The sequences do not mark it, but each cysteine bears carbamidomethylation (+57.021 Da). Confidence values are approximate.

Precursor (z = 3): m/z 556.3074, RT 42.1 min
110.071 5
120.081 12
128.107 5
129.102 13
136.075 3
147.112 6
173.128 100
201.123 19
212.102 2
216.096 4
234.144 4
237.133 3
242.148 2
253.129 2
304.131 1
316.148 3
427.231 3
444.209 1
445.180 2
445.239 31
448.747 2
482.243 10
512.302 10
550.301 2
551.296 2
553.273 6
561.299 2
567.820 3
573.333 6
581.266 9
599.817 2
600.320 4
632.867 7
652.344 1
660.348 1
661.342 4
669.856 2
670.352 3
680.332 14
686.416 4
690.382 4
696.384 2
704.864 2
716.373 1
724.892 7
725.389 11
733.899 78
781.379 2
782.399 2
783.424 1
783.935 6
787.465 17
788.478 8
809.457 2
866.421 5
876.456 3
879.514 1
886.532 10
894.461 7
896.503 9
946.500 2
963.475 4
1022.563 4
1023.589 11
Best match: TVSDLQHVTLKPNSK (near certain, 99%)
Explained intensity: 73%
Backbone bonds with an ion: 12 of 14
Protein: Proline-rich protein 11 (PRR11, Q96HE9)
Protein positions: 261-275
Protein's organism: Homo sapiens
Precursor neutral mass: 1665.900 Da
Order not fixed by the main ion series: L5-Q6, P12-N13
Annotation: y1 (147.112), y2 (234.144), y4 (445.239), y5 (573.333), y6 (686.416), y7 (787.465), y8 (886.532), y9 (1023.589), y9 2+ (512.302), y11 2+ (632.867), y12 2+ (690.382), y13 2+ (733.899), y14 2+ (783.424), b2 (201.123), b7 (781.379), y1-H2O (129.102), y4-H2O (427.231), y10-NH3 2+ (567.820), y13-H2O 2+ (724.892), y13-NH3 2+ (725.389), b9-H2O 2+ (482.243), a2 (173.128), precursor-H2O 3+ (550.301), internal PN (212.102), internal HV (237.133), internal LQ (242.148), internal SDL (316.148), internal SDLQ (444.209), imm H (110.071)

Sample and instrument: Organism of origin: Homo sapiens. Fragmentation type: HCD.